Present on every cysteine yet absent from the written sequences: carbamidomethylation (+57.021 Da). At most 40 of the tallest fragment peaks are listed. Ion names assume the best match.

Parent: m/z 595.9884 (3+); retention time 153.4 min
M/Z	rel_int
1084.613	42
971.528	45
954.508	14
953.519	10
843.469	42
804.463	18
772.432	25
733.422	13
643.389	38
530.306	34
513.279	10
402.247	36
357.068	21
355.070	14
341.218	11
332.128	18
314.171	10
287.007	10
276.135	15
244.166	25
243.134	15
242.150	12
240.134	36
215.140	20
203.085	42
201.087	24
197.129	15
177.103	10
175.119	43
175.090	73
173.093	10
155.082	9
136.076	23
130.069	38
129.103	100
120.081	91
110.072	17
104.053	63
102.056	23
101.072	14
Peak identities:
175.090  a2
104.053  immonium M
971.528  y9
175.119  y1
1084.613  y10
843.469  y8
203.085  b2
643.389  y6
402.247  y4
530.306  y5
772.432  y7
201.087  internal AE
102.056  immonium E
215.140  internal EL-CO
332.128  b3
243.134  internal EL
101.072  immonium Q
954.508  y9-NH3
242.150  internal LQ
173.093  internal AE-CO
513.279  y5-NH3
314.171  internal AEL
953.519  y9-H2O
Top hit: MAELEKLQAELQGAVR
How sure: 99%
Formula: C76H132N22O25S; Monoisotopic mass: 1784.9455 Da; Precursor error: -1.2 ppm; Matched intensity: 59%; Bond coverage: 10 of 15; Protein: E3 ubiquitin-protein ligase BRE1B (RNF40, O75150); Stretches of unproven order: M1-A2, L4-K6, G13-V15

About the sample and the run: The sample under study is from Homo sapiens. Experimental condition: material: peripheral blood mononuclear cells; treatment: untreated control; extract: nuclear proteins; method: Q Exactive LC-MS/MS. The protease here was trypsin. MS2 fragmentation method: HCD.